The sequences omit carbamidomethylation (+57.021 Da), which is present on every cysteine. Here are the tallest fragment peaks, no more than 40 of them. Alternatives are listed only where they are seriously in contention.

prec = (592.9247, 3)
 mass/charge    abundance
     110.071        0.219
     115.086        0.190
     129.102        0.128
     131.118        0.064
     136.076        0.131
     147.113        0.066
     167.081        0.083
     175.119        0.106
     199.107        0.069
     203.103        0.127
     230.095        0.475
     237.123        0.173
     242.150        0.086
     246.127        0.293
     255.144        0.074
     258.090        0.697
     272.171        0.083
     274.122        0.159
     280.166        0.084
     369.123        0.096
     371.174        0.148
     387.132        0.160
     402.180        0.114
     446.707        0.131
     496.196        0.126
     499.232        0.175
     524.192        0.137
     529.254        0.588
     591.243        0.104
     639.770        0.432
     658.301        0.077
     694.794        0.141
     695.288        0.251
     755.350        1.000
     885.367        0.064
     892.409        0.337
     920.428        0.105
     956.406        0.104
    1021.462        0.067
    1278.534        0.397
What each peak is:
m/z 175.119: y(1)
m/z 272.171: y(2)
m/z 529.254: y(4)
m/z 658.301: y(5)
m/z 755.350: y(6)
m/z 892.409: y(7)
m/z 446.707: y(7)²⁺
m/z 591.243: y(9)²⁺
m/z 1278.534: y(10)
m/z 639.770: y(10)²⁺
m/z 258.090: b(2)
m/z 371.174: b(3)
m/z 499.232: b(4)
m/z 885.367: b(7)
m/z 255.144: y(2)-NH3
m/z 694.794: y(11)-H2O²⁺
m/z 695.288: y(11)-NH3²⁺
m/z 230.095: a(2)
m/z 242.150: int(LQ)
m/z 246.127: int(CL-CO)
m/z 274.122: int(CL)
m/z 369.123: int(PCE-H2O)
m/z 387.132: int(PCE)
m/z 402.180: int(CLQ)
m/z 524.192: int(PCEH)
m/z 110.071: imm H
Hits:
#1 PCLQPCEHPEPCPR: 0.99
PTMs: only the fixed ones; Chemical formula: C73H113N23O23S3; Monoisotopic mass: 1775.7542 Da; Precursor error: -1.1 ppm; Organism: Homo sapiens; Stretches of unproven order: P1-C2, C6-E7, P11-C12

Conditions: Sample origin: Homo sapiens. Experimental condition: clinical group: histologically normal; time: adult; material: CD8+ T cells; extract: SDS-PAGE gel protein fractionation; method: gel fractionation, LTQ Orbitrap Elite; fraction: 01. Digestion enzyme: trypsin. Fragmentation technique: HCD.